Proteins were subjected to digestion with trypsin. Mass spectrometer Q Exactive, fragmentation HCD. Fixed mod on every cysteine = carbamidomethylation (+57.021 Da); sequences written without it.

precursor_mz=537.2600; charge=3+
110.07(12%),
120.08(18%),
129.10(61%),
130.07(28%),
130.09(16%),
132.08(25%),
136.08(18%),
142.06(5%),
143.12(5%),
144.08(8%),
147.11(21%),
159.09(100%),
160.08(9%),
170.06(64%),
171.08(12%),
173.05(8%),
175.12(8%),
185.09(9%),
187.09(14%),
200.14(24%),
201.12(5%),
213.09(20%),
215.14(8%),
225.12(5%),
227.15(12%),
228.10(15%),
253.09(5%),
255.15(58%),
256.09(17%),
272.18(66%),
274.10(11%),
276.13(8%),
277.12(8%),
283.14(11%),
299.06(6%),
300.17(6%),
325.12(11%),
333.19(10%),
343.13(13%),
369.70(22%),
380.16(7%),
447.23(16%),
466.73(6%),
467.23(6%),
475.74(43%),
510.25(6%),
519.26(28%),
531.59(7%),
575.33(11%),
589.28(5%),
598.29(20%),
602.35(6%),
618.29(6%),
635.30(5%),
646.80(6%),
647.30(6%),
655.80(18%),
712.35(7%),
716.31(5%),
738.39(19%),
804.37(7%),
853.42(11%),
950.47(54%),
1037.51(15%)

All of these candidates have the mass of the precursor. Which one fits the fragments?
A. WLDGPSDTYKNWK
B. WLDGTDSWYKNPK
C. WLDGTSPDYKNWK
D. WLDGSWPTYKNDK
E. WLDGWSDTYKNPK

C, i.e. WLDGTSPDYKNWK.

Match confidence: 0.99
Explained peaks: {"y1-H2O": 129.10, "y1-NH3": 130.09, "immonium Y": 136.08, "y1": 147.11, "immonium W": 159.09, "internal-DG": 173.05, "internal-SP": 185.09, "internal-PD": 213.09, "internal-DGT-H2O": 256.09, "a2": 272.18, "internal-DGT": 274.10, "b2": 300.17, "y2": 333.19, "y5^2": 369.70, "y3": 447.23, "y7-H2O^2": 466.73, "y7-H2O^2 iso1": 467.23, "y7^2": 475.74, "y8-H2O^2": 510.25, "y8^2": 519.26, "precursor-NH3^3": 531.59, "y4": 575.33, "y10-H2O^2": 589.28, "y10^2": 598.29, "internal-PDYKN": 618.29, "y11-H2O^2": 646.80, "y11-H2O^2 iso1": 647.30, "y11^2": 655.80, "y12^2": 712.35, "y5": 738.39, "internal-PDYKNW": 804.37, "y6": 853.42, "y7": 950.47, "y8": 1037.51}